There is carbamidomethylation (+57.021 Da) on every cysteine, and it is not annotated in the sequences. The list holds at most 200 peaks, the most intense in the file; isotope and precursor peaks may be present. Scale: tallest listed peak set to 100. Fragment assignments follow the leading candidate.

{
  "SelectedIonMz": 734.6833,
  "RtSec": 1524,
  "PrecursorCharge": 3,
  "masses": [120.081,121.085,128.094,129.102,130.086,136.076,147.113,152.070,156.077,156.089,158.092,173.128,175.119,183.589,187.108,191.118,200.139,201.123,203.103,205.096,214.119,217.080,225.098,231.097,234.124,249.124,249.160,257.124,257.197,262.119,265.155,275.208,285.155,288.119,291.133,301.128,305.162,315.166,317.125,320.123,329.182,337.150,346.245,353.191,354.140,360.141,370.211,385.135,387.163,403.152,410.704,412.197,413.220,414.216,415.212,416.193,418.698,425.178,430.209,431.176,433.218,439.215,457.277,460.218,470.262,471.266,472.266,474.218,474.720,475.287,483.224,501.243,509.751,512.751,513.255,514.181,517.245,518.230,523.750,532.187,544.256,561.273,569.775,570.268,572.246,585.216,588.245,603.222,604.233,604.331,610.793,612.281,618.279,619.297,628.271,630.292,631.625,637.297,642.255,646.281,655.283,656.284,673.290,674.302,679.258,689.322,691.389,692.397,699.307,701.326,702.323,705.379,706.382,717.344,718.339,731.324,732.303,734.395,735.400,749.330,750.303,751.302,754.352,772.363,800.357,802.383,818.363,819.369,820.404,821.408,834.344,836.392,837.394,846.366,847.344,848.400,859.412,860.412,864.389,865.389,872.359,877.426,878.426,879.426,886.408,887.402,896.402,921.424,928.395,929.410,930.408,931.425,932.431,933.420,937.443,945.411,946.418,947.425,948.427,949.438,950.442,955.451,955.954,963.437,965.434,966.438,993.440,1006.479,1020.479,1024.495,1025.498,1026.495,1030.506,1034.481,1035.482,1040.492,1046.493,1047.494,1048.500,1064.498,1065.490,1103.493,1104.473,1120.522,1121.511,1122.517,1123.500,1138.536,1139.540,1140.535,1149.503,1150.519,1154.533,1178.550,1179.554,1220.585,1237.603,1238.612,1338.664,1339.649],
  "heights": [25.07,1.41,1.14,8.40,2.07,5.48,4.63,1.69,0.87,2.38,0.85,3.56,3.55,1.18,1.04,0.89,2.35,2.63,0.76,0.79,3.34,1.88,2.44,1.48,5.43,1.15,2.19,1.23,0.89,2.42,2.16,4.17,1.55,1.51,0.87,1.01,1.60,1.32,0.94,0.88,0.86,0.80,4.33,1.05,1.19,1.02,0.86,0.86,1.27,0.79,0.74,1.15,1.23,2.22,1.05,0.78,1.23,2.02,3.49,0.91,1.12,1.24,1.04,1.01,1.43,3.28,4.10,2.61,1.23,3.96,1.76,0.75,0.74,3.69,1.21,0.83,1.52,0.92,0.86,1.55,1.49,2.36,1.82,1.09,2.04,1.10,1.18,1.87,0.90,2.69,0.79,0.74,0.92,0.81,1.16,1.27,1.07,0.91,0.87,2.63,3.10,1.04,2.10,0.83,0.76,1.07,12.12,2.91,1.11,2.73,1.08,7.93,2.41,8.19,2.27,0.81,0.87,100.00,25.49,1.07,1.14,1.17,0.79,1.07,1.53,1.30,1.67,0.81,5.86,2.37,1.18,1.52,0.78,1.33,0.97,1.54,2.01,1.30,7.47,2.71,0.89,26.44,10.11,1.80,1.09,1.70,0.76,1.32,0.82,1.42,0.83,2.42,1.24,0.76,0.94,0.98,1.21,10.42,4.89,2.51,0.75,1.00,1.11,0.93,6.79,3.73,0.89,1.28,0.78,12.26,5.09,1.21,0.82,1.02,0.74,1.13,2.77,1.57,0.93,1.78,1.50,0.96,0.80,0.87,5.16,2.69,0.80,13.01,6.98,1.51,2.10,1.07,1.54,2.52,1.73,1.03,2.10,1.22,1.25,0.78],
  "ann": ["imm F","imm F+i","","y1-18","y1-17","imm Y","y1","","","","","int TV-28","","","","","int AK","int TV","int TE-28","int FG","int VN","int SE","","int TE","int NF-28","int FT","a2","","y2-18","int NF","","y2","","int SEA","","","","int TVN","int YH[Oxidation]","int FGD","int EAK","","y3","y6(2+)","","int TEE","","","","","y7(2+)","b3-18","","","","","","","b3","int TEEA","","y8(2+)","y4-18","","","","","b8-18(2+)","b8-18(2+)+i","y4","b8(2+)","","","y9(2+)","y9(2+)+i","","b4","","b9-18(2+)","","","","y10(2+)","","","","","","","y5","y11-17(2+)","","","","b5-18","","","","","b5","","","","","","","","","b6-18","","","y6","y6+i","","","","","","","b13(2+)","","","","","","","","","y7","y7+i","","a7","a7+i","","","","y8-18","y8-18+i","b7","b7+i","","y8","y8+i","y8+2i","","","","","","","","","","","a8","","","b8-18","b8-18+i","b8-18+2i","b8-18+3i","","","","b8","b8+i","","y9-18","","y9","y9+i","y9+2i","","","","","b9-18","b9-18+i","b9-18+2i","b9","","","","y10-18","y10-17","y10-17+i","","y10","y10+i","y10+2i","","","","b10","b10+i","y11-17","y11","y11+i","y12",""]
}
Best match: LYH[Oxidation]SEAFTVNFGDTEEAKK
ID confidence: more likely than not

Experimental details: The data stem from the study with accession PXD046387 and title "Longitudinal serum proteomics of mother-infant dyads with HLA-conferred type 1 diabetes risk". Sample species: Homo sapiens. The sample: material: serum; clinical group: HLA-conferred type 1 diabetes risk; time: time of delivery. The peptides result from digestion with trypsin. The peptide ions were fragmented by HCD; the mass spectrometer was Q Exactive HF.